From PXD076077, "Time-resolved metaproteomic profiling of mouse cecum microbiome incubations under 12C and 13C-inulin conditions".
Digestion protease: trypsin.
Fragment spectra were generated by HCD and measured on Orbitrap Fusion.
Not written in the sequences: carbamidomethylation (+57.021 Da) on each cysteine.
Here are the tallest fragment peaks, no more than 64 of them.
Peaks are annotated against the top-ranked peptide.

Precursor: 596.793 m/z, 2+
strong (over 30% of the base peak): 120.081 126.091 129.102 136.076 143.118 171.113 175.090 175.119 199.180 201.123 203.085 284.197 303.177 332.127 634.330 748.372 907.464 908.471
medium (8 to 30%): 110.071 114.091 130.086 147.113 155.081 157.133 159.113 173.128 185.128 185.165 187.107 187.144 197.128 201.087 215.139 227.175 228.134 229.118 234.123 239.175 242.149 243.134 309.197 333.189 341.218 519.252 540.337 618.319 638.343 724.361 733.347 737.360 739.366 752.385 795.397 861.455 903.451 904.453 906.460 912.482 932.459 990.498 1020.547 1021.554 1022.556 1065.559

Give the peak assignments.
immonium F 120.081
a2 175.090
y1 175.119
b2 203.085
b3 332.127
y5 634.330
y6 748.372
y7 861.455
y8 990.498

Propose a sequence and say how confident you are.
#1 MAELNPTNFR	confident, 99%

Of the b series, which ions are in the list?
b2 and b3.

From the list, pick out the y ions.
y1, y5, y6, y7 and y8.

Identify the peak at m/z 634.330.
Ion y5 is the peak at m/z 634.330: the last 5 residues (PTNFR), charge 1+.